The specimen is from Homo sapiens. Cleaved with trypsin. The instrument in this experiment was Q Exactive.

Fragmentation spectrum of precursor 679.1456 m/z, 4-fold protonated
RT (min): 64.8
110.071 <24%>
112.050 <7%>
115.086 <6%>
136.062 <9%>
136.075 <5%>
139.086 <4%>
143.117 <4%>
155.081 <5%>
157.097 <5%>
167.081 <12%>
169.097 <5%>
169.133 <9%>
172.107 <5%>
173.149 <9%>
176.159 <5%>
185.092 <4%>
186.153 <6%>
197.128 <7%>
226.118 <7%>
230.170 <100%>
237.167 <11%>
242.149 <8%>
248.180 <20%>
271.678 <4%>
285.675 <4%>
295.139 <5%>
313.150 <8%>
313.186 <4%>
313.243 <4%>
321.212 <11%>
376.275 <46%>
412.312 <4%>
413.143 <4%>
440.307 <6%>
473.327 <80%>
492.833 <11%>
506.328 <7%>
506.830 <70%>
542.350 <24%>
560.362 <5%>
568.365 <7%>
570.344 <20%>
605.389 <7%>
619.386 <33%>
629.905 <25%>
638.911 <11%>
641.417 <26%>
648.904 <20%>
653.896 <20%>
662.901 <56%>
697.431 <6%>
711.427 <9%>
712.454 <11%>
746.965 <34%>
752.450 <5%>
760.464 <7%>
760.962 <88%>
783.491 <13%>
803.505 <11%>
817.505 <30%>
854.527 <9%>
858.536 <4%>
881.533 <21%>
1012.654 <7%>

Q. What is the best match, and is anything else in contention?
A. [+229.1629]-PIQSK[+229.1629]PQSPVIQAAAVS[+79.9663]PK[+229.1629]
Probability correct: 99%

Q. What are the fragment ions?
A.
376.28: y1
473.33: y2
237.17: y2 2+
440.31: b2
568.37: b3
1012.65: b5
506.83: b5 2+
619.39: b7 2+
662.90: b8 2+
711.43: b9 2+
760.96: b10 2+
817.51: b11 2+
881.53: b12 2+
542.35: y3-H3PO4
271.68: y3-H3PO4 2+
641.42: y4-H3PO4
321.21: y4-H3PO4 2+
712.45: y5-H3PO4
783.49: y6-H3PO4
854.53: y7-H3PO4
653.90: b8-H2O 2+
752.45: b10-NH3 2+
412.31: a2
157.10: internal-SP-CO
167.08: internal-SP-H2O
169.13: internal-PV-CO
185.09: internal-SP
197.13: internal-PV
226.12: internal-PQ
242.15: internal-IQ
295.14: internal-PQS-H2O
313.15: internal-PQS
313.19: internal-IQA
230.17: whole tag